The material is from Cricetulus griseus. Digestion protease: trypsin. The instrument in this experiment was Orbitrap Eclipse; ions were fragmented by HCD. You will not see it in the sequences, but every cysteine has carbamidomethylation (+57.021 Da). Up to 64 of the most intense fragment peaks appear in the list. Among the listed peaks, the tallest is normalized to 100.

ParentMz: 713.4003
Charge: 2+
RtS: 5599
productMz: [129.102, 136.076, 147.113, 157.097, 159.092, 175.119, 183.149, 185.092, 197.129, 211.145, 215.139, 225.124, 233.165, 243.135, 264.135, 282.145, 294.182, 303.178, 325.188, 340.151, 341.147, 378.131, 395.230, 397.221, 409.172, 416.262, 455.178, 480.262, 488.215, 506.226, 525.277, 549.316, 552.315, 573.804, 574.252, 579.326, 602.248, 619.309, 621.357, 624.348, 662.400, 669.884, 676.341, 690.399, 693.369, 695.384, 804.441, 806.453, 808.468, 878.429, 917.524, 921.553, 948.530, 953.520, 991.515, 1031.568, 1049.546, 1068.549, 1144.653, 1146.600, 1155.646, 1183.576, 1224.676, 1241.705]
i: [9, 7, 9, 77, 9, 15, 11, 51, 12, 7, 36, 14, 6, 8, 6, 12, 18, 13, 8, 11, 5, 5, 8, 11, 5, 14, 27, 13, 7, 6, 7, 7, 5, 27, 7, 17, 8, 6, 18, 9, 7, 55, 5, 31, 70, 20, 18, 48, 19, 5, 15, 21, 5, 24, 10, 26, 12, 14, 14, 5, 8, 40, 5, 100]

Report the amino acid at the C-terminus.
It is lysine (K).

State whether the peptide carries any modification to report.
No modifications to list.

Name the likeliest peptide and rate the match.
SPPLNLNPLWFK
Assignment confidence: 99%

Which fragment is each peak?
129.102: y1-H2O
147.113: y1
157.097: a2
159.092: immonium W
183.149: int(PL-CO)
185.092: b2
211.145: int(PL)
264.135: b3-H2O
282.145: b3
294.182: y2
325.188: int(PLN)
395.230: b4
397.221: int(PLW)
480.262: y3
552.315: int(PLNLN)
621.357: y10++
669.884: y11++
690.399: y5
804.441: y6
917.524: y7
1031.568: y8
1144.653: y9
1224.676: y10-NH3
1241.705: y10

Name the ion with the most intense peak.
Ion: y10. m/z: 1241.705. Corresponds to the last 10 residues (PLNLNPLWFK), charge 1+.

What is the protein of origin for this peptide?
Hydroxysteroid dehydrogenase-like protein 2 (I79_012714, G3HPK0), residues 152 to 163 (shared; other genes: 3).